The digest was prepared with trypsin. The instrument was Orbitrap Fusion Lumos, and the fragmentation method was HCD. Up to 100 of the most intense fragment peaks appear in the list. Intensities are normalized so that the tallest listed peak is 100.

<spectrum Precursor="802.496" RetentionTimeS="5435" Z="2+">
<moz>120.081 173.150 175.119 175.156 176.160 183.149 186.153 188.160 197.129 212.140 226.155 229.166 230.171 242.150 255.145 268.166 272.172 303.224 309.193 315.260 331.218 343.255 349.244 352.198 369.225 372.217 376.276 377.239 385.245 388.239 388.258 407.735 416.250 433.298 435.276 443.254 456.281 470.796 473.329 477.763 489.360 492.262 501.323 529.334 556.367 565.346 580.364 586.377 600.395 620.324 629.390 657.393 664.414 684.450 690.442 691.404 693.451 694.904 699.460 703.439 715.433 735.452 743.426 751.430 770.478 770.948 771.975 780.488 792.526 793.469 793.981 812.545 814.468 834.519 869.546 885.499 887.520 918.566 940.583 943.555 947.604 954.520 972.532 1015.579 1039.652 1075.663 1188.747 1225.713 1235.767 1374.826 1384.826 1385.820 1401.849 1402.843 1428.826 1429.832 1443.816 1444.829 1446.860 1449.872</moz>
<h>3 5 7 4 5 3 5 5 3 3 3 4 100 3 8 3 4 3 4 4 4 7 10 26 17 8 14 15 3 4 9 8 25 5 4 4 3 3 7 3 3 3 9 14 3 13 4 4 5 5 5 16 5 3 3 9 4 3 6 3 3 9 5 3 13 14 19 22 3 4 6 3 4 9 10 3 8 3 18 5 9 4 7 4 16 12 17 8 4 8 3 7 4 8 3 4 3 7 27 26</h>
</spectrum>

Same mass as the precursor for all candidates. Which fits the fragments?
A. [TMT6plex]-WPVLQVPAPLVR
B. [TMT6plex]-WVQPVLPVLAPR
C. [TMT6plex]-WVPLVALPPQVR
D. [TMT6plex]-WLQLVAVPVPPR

Which one? D, [TMT6plex]-WLQLVAVPVPPR.

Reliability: very high, 99%
Interpreted peaks: {"230.171": "cleaved tag", "352.198": "y3-NH3", "416.250": "b1", "940.583": "b6", "1188.747": "y11", "369.225": "y3", "1039.652": "b7", "657.393": "b3", "529.334": "b2", "565.346": "y5", "770.478": "b4", "1075.663": "y10", "869.546": "b5", "834.519": "y8", "947.604": "y9", "735.452": "y7", "388.258": "a1", "255.145": "y2-NH3", "175.119": "y1", "793.981": "parent-NH3++", "664.414": "y6", "272.172": "y2", "1235.767": "b9", "268.166": "AVP internal"}